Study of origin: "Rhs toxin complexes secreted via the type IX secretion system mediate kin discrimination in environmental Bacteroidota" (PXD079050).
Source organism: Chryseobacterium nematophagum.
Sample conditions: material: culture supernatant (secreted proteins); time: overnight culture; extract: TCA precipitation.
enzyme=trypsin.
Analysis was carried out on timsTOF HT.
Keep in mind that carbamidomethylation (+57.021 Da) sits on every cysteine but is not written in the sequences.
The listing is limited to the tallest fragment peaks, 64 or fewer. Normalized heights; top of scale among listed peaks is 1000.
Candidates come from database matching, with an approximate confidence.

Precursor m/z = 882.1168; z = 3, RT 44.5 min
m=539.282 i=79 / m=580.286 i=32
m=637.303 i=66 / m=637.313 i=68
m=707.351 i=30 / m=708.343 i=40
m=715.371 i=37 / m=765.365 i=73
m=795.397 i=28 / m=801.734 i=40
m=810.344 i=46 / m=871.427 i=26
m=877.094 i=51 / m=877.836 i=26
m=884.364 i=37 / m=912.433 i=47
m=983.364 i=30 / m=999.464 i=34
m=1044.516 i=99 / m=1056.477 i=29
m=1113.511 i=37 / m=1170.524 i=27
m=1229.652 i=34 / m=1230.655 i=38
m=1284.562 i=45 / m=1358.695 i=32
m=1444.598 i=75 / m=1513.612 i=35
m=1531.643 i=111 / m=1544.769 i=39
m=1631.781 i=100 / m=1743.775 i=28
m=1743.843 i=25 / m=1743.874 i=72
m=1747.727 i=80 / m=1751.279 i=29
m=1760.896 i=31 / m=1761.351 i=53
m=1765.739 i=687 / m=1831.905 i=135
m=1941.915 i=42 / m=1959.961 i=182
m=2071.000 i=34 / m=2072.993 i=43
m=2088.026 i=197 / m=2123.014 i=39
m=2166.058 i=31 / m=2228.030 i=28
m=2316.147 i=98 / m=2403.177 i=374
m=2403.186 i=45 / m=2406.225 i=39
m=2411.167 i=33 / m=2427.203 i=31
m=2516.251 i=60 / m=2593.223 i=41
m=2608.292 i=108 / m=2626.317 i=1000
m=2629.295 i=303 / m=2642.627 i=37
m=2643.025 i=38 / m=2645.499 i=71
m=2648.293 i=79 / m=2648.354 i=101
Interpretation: QISNLQQSISDAEQRGENALKDAK as its M+1 isotope
Probability correct: 0.35
Other contenders: QISN(+0.98)LQQSISDAEQRGENALKDAK [0.30]; Q(+0.98)ISNLQQSISDAEQRGENALKDAK [0.25]
Species: Homo sapiens
Precursor neutral mass: 2643.329 Da (M+1 peak)
Matched peaks, assuming the first: y11 (1229.652), y12 (1358.695), y13 2+ (715.371), y14 (1544.769), y15 (1631.781), y17 (1831.905), y18 (1959.961), y19 (2088.026), y19 2+ (1044.516), y19-NH3 (2071.000), b5-NH3 (539.282), b7-NH3 (795.397), y11 isotope (1230.655)